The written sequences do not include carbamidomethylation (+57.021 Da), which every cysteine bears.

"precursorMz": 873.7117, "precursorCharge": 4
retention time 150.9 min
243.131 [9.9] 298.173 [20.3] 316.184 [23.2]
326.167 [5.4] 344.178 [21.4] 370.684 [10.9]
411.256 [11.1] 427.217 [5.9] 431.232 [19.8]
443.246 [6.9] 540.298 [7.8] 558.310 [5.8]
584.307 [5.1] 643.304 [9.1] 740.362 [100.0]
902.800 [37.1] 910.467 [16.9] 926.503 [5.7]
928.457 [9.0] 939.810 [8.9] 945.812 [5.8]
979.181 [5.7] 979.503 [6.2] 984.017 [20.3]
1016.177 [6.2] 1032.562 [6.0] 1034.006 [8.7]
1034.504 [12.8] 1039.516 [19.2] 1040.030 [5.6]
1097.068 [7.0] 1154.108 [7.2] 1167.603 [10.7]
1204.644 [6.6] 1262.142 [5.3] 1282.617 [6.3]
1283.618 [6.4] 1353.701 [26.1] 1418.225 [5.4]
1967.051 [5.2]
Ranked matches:
* VISLPGSPGPPGAPGQPGVKGDPGPLGPPGIPGPCGPR picked at isotope +1 (30%)
* VISLPGSPGPPGAPGQ[Deamidated]PGVKGDPGPLGPPGIPGPCGPR (25%)
The extra dalton could be deamidation or an isotope peak.
Fragment annotation for the leading candidate:
ion	m/z
y7²⁺	370.68
y8²⁺	427.22
y6	643.30
y7	740.36
y9	910.47
y22²⁺	1040.03

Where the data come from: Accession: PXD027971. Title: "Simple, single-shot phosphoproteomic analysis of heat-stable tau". The study's record names Macaca mulatta and Rattus norvegicus. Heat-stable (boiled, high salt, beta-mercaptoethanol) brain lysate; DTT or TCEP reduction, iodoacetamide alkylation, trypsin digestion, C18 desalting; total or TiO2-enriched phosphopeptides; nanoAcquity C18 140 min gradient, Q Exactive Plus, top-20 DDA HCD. Recorded for this sample: material: dorsolateral prefrontal cortex; time: 28.6 years of age; age group: aged; extract: heat-stable fraction, TiO2 phosphopeptide enrichment. Digestion: trypsin.